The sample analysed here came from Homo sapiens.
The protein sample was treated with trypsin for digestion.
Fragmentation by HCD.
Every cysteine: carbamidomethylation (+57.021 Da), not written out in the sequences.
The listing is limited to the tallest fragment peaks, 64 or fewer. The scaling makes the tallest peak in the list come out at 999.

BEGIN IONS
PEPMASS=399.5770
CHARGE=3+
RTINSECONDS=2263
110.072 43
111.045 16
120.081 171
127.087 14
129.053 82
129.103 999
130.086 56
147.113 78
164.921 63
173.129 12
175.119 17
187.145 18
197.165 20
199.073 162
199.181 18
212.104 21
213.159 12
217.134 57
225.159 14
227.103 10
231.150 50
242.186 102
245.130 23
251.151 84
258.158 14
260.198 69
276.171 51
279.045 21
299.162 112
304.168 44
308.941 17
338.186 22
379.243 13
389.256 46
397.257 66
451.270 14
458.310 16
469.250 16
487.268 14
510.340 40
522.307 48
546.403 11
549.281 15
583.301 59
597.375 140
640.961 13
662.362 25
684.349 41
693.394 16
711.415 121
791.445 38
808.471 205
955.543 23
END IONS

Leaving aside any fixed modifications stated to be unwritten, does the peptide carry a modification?
Nope.

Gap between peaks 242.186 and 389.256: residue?
They sit 147.070 apart, and that matches phenylalanine (F) (residue mass 147.068).

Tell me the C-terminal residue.
Residue: lysine (K).

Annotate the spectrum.
y1 +K = 147.113 | y2 +L = 260.198 | y3 +H = 397.257 | y4 +L = 510.340 | y5 +S = 597.375 | y6 +N = 711.415 | y7 +P = 808.471 | y8 +F = 955.543 | b2 +IK = 242.186 | b3 +F = 389.256 | y1-H2O = 129.103 | y1-NH3 = 130.086 | y3-H2O = 379.243 | y7-NH3 = 791.445 | b2-NH3 = 225.159 | internal SLH = 338.186 | internal SLHL = 451.270 | internal KFPN = 487.268 | internal PNSLH = 549.281 | internal PNSLHL = 662.362 | imm(H) = 110.072 | imm(F) = 120.081

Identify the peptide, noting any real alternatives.
* IKFPNSLHLK, probability 0.99

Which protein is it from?
Leucine-rich repeat-containing protein 49 (LRRC49, Q8IUZ0), residues 463 to 472.

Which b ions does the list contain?
b2 and b3.

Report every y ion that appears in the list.
y1, y2, y3, y4, y5, y6, y7 and y8.

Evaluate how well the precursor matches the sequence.
Since the calculated m/z is 399.5765, the error works out to +1.2 ppm.